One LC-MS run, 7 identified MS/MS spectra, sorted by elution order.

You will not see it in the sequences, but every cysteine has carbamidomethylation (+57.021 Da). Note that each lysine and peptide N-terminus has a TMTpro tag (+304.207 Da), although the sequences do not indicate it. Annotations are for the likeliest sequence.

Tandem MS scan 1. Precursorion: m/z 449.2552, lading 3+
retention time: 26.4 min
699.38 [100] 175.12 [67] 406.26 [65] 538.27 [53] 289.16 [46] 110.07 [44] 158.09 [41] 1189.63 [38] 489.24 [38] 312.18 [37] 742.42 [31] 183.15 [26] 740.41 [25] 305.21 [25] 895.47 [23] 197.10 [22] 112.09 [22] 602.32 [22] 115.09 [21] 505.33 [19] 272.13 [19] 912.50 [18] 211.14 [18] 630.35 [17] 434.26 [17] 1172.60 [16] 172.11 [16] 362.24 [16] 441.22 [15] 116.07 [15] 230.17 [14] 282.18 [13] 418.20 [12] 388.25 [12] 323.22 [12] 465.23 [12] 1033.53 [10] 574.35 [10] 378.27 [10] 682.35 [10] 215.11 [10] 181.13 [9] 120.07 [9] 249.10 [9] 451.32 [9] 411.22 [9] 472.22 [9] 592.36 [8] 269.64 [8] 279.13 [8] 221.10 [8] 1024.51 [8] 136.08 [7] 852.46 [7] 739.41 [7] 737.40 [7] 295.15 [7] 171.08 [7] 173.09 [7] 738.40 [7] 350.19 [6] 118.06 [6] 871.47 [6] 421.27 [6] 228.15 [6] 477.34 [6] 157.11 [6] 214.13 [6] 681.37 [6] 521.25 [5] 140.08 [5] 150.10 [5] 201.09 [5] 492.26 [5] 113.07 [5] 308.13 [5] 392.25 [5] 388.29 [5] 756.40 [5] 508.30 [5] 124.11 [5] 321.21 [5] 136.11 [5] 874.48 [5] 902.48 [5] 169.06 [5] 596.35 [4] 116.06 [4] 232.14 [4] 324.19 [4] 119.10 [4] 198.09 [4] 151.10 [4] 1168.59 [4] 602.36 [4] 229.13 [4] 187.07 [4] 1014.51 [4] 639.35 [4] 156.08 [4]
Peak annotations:
* 112.09 = Imm-R-NH3
* 157.11 = y(1)-H2O+
* 158.09 = y(1)-NH3+
* 175.12 = y(1)+
* 214.13 = y(2)-H2O+
* 215.11 = y(2)-NH3+
* 232.14 = y(2)+
* 272.13 = y(3)-NH3+
* 282.18 = int PLA
* 289.16 = y(3)+
* 305.21 = intact tag
* 324.19 = b(3)++
* 350.19 = y(7)++
* 406.26 = a(1)+
* 411.22 = int PLAE
* 418.20 = y(4)+
* 434.26 = b(1)+
* 472.22 = y(5)-NH3+
* 489.24 = y(5)+
* 602.32 = y(6)+
* 630.35 = b(3)-NH3+
* 681.37 = y(7)-H2O+
* 682.35 = y(7)-NH3+
* 699.38 = y(7)+
* 895.47 = y(9)-NH3+
* 912.50 = y(9)+
Leading candidate: EGRPLAEGGR
Est. probability: 0.99
Explained intensity: 44%; Residues whose order the peaks leave open: G2-R3

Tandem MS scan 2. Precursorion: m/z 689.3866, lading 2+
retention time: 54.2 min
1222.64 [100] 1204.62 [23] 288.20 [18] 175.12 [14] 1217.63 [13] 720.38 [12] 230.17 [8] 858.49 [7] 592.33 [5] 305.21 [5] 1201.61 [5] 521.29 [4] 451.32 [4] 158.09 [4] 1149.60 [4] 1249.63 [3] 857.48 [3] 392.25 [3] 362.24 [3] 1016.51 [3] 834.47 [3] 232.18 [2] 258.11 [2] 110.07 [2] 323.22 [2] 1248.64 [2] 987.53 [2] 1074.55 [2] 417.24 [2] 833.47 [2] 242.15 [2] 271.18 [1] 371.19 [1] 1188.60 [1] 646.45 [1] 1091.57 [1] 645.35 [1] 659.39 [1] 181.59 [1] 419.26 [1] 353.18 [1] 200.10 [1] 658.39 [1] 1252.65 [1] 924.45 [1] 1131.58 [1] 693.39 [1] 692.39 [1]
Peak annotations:
* 158.09 = y(1)-NH3+
* 175.12 = y(1)+
* 271.18 = y(2)-NH3+
* 288.20 = y(2)+
* 305.21 = intact tag
* 353.18 = int LQE-H2O
* 371.19 = int LQE
* 392.25 = b(1)+
* 417.24 = y(3)+
* 521.29 = b(2)+
* 592.33 = b(3)+
* 658.39 = y(5)+
* 692.39 = a(4)+
* 720.38 = b(4)+
* 833.47 = b(5)+
* 857.48 = y(7)+
Leading candidate: SEAQLQEIR
Est. probability: 0.99
Explained intensity: 27%; Residues whose order the peaks leave open: none

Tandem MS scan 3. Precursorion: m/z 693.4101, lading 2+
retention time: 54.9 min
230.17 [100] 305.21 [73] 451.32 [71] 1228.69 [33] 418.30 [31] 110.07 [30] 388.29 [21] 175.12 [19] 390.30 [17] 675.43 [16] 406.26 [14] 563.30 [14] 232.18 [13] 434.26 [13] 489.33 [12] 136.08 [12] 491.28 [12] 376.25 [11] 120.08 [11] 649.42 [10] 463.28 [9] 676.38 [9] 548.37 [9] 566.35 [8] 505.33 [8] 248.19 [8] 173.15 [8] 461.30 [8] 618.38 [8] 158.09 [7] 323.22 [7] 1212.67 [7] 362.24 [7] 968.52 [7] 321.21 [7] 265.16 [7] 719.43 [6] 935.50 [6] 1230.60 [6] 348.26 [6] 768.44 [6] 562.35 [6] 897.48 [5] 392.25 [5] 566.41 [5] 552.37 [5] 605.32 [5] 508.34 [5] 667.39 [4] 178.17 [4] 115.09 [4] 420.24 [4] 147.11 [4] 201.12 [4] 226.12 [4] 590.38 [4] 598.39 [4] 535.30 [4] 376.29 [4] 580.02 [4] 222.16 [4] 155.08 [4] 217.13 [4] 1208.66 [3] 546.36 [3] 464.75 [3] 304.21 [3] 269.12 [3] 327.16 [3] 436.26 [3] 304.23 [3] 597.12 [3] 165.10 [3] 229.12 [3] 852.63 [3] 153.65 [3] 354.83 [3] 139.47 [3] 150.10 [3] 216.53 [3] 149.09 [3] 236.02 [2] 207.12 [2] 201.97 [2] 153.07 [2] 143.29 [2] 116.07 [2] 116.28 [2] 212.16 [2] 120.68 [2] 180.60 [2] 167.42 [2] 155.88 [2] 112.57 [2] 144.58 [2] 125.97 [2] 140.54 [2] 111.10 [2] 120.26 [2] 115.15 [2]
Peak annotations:
* 305.21 = intact tag
* 390.30 = a(1)+
* 418.30 = b(1)+
* 451.32 = y(1)+
* 489.33 = b(2)+
* 566.35 = y(2)+
* 590.38 = a(3)+
* 618.38 = b(3)+
* 667.39 = y(3)+
* 719.43 = b(4)+
* 768.44 = y(4)+
* 897.48 = y(5)+
* 935.50 = b(6)+
* 968.52 = y(6)+
Leading candidate: LAETTDK
Est. probability: 0.99
Explained intensity: 30%; Residues whose order the peaks leave open: none

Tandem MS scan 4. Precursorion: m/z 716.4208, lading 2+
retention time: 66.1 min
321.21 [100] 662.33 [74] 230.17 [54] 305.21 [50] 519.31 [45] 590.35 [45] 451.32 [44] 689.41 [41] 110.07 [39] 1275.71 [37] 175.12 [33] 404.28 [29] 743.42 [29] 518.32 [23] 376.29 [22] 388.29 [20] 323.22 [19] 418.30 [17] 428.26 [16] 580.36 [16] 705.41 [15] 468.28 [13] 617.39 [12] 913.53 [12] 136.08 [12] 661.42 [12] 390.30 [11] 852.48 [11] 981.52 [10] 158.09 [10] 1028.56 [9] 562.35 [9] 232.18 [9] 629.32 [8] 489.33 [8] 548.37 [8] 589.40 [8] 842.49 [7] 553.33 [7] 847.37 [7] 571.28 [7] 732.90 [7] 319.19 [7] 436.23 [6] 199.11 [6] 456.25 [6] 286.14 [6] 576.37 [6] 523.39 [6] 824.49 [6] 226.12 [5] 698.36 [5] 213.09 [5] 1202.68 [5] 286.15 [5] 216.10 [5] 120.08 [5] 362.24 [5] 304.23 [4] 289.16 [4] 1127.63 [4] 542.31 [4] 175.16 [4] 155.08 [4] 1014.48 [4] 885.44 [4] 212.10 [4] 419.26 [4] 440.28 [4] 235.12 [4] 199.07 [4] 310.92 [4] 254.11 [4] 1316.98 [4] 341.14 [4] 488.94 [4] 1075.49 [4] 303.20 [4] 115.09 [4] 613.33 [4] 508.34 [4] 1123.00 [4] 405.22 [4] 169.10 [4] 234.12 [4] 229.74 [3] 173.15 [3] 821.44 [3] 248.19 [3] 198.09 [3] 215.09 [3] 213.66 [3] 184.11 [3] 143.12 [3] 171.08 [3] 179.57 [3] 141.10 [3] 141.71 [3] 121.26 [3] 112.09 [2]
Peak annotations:
* 136.08 = Imm-Y
* 286.14 = int DAV
* 305.21 = intact tag
* 376.29 = a(1)+
* 404.28 = b(1)+
* 451.32 = y(1)+
* 519.31 = b(2)+
* 562.35 = a(3)+
* 580.36 = y(2)+
* 590.35 = b(3)+
* 661.42 = a(4)+
* 689.41 = b(4)+
* 743.42 = y(3)+
* 824.49 = y(4)-H2O+
* 842.49 = y(4)+
* 852.48 = b(5)+
* 913.53 = y(5)+
* 981.52 = b(6)+
* 1028.56 = y(6)+
Leading candidate: VDAVYEK
Est. probability: 0.99
Explained intensity: 34%; Residues whose order the peaks leave open: none

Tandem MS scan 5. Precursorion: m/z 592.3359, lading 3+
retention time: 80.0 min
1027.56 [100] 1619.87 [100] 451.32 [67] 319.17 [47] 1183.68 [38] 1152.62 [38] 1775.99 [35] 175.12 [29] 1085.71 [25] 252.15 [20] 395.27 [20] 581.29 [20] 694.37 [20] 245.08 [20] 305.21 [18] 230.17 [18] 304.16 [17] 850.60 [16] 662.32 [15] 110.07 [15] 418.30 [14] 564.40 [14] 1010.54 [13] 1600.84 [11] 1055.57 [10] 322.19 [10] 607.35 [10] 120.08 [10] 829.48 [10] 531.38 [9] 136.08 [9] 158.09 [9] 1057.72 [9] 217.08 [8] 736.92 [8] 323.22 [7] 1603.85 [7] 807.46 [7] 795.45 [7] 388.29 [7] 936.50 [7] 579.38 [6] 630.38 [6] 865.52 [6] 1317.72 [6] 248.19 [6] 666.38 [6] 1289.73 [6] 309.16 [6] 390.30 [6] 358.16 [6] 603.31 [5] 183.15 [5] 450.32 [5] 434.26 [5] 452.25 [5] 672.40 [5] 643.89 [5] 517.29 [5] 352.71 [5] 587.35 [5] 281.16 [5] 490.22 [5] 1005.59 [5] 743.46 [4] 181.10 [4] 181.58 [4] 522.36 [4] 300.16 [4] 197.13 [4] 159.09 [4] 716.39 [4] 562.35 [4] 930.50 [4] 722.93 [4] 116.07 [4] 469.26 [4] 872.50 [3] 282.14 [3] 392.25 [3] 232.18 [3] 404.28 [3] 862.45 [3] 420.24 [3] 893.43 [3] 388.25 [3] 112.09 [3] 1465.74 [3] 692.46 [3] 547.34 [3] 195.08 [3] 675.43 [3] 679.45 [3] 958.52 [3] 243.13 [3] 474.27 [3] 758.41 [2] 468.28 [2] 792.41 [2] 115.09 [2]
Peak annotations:
* 305.21 = intact tag
* 451.32 = y(1)+
* 452.25 = b(1)+
* 517.29 = b(2)-CH4SO+
* 564.40 = y(2)+
* 581.29 = b(2)+
* 630.38 = b(3)-CH4SO+
* 666.38 = a(3)+
* 675.43 = y(3)-NH3+
* 692.46 = y(3)+
* 694.37 = b(3)+
* 743.46 = b(4)-CH4SO+
* 807.46 = b(4)+
* 872.50 = b(5)-CH4SO+
* 936.50 = b(5)+
Leading candidate: M(+15.99)EILEM(+15.99)QLK
Est. probability: 0.90
Explained intensity: 17%; Residues whose order the peaks leave open: none

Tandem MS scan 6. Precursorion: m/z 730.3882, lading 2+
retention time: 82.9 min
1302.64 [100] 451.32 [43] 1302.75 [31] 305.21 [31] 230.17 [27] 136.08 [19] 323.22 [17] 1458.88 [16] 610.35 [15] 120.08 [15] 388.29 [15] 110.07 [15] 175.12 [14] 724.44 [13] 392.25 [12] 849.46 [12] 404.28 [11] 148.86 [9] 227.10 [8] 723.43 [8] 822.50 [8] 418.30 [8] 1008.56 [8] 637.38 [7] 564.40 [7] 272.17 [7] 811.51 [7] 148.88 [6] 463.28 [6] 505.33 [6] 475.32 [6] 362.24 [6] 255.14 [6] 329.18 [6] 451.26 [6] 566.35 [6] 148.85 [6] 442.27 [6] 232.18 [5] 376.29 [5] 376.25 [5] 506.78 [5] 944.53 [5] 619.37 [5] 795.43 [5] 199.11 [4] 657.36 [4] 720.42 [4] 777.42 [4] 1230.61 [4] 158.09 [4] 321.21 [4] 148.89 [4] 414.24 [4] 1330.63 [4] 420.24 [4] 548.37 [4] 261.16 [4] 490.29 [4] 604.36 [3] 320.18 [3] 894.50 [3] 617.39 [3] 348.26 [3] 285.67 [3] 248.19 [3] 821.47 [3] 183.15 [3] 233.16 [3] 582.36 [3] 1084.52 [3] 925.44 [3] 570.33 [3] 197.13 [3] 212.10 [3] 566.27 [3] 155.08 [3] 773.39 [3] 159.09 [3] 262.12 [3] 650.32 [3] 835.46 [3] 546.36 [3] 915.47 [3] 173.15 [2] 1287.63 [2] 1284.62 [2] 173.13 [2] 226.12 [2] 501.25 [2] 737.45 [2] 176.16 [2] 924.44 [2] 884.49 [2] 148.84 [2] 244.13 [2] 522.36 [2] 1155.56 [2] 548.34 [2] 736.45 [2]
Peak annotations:
* 120.08 = Imm-F
* 136.08 = Imm-Y
* 158.09 = y(1)-NH3+
* 175.12 = y(1)+
* 255.14 = y(2)-NH3+
* 272.17 = y(2)+
* 305.21 = intact tag
* 348.26 = a(1)+
* 376.25 = b(1)+
* 490.29 = b(2)+
* 566.27 = y(4)+
* 777.42 = b(5)-H2O+
* 795.43 = b(5)+
* 894.50 = b(6)+
* 1084.52 = y(9)+
Leading candidate: ANFASVMYPR
Est. probability: 0.90
Explained intensity: 17%; Residues whose order the peaks leave open: F3-S5, M7-Y8

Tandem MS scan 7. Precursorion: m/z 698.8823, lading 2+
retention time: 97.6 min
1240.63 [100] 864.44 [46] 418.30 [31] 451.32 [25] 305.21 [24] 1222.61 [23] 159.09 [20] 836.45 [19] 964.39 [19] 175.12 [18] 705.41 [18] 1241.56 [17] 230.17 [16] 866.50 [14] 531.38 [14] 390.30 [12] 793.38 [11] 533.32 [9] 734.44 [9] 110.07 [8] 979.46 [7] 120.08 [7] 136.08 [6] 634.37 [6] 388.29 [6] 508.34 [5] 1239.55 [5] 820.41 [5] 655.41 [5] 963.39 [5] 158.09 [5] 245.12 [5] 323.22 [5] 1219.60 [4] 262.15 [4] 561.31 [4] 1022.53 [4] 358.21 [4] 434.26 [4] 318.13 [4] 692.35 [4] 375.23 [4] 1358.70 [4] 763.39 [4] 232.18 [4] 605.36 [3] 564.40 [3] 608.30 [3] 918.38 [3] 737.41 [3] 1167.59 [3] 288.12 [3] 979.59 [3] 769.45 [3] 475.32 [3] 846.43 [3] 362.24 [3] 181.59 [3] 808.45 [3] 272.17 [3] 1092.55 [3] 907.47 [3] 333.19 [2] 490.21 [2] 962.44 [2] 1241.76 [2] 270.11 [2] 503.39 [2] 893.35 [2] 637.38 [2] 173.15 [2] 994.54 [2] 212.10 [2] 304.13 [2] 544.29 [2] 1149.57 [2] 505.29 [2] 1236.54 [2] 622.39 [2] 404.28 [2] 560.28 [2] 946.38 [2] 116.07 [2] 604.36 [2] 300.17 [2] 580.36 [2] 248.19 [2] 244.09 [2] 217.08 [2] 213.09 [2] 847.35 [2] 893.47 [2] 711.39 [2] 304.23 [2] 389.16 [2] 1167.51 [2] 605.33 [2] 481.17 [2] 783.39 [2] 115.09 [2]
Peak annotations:
* 158.09 = y(1)-NH3+
* 159.09 = Imm-W
* 175.12 = y(1)+
* 245.12 = y(2)-NH3+
* 262.15 = y(2)+
* 270.11 = int DTA-H2O
* 288.12 = int DTA
* 304.13 = int TAM
* 305.21 = intact tag
* 358.21 = y(3)-NH3+
* 375.23 = y(3)+
* 389.16 = int AMW
* 390.30 = a(1)+
* 418.30 = b(1)+
* 490.21 = int TAMW
* 533.32 = b(2)+
* 544.29 = y(4)-NH3+
* 561.31 = y(4)+
* 634.37 = b(3)+
* 692.35 = y(5)+
* 705.41 = b(4)+
* 763.39 = y(6)+
* 808.45 = a(5)+
* 836.45 = b(5)+
* 846.43 = y(7)-H2O+
* 864.44 = y(7)+
* 962.44 = y(8)-NH3+
* 979.46 = y(8)+
* 994.54 = a(6)+
* 1022.53 = b(6)+
Leading candidate: LDTAMWLSR
Est. probability: 0.99
Explained intensity: 39%; Residues whose order the peaks leave open: none

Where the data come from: Species sampled: Mus musculus. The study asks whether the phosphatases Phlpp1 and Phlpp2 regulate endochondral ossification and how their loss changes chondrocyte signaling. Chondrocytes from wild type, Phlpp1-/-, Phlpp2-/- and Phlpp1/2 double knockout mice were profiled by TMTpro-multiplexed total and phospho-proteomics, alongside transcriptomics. Experimental condition: material: chondrocytes; extract: total protein (unenriched); fraction: 02. Digestion protease: trypsin. Spectra from Orbitrap Fusion Lumos.